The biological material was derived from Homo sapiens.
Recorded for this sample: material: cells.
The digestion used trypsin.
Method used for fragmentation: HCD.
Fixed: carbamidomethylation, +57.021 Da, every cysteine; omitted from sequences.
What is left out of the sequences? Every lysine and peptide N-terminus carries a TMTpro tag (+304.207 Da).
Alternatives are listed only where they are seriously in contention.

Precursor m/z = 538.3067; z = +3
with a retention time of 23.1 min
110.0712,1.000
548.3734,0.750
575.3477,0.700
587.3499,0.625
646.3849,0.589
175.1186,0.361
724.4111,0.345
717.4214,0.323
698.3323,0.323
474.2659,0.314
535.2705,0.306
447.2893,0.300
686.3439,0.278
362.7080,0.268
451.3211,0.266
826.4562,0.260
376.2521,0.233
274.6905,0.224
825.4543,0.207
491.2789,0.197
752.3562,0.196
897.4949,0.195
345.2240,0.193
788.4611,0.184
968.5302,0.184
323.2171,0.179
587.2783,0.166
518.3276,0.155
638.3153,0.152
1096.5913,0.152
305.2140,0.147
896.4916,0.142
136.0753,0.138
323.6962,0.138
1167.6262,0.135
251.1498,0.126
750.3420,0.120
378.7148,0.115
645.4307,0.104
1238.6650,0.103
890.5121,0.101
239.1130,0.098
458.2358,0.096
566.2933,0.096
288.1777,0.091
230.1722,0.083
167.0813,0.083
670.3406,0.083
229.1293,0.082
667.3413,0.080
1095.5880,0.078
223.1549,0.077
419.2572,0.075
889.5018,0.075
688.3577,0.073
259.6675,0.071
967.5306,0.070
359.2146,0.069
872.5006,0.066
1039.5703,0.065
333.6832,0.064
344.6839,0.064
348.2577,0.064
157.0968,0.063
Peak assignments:
175.1186 → y1+
345.2240 → y3+
474.2659 → y4+
587.3499 → y5+
724.4111 → y6+
362.7080 → y6++
825.4543 → y7+
896.4916 → y8+
967.5306 → y9+
1095.5880 → y11+
376.2521 → b1+
447.2893 → b2+
518.3276 → b3+
575.3477 → b4+
646.3849 → b5+
717.4214 → b6+
788.4611 → b7+
889.5018 → b8+
229.1293 → y2-NH3+
348.2577 → a1+
223.1549 → internal-HL-CO
239.1130 → internal-TH
251.1498 → internal-HL
110.0712 → imm(H)
305.2140 → cleaved tag
Peptide: AAAGAAATHLEVAR, probability 0.99
PTMs: only the fixed ones; Elemental formula: C63[13C]7H118N20[15N]2O21; Theoretical neutral mass: 1611.9017 Da; Error: -2.2 ppm; Share of listed intensity explained: 53%; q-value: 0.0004; Protein match: GPI-anchor transamidase component PIGS (PIGS, Q96S52); Protein positions: 2-15; Observed mass: 1611.898 Da; Stretches of unproven order: V12-A13